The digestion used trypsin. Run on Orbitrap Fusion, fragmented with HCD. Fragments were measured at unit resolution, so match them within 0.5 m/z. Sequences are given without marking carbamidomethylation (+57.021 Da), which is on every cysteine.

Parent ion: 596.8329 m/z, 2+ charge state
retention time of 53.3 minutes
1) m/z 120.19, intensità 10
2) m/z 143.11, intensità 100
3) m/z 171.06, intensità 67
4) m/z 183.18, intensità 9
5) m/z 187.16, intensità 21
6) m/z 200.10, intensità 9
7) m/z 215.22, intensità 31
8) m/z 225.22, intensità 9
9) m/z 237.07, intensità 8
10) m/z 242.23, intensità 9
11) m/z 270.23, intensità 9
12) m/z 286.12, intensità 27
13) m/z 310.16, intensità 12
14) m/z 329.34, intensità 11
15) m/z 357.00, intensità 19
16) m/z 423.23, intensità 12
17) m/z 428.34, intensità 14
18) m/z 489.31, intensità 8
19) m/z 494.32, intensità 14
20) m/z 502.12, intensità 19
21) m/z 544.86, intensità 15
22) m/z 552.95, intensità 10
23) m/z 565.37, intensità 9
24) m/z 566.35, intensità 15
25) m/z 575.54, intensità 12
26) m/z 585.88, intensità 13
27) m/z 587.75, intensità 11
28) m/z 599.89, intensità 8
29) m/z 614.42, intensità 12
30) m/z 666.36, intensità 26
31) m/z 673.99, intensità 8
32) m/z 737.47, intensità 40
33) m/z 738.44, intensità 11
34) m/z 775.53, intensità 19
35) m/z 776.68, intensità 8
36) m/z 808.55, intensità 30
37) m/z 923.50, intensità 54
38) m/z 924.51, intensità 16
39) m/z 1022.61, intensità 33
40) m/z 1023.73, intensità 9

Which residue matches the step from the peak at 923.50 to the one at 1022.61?
The spacing of 99.11 matches valine (V), whose residue mass is 99.07.

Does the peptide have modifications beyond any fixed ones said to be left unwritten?
Negative.

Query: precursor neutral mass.
That works out to 1191.651 Da: (m/z − 1.00728) × 2.

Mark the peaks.
143.11 [a2], 171.06 [b2], 923.50 [y9], 737.47 [y7], 1022.61 [y10], 808.55 [y8], 666.36 [y6], 924.51 [y9 iso1], 428.34 [a5], 494.32 [y4], 423.23 [y3], 310.16 [y2], 587.75 [prec-H2O(2+)], 738.44 [y7 iso1], 565.37 [y5], 1023.73 [y10 iso1], 242.23 [a3], 270.23 [b3]

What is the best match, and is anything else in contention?
AVVDAATAALYK (prob. 99%)

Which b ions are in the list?
b2 and b3.

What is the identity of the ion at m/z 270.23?
The ion at m/z 270.23 is b3, corresponding to the first 3 residues (AVV), charge 1+.

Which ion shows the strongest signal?
m/z 143.11 corresponds to a2, i.e. the first 2 residues (AV), charge 1+, minus CO.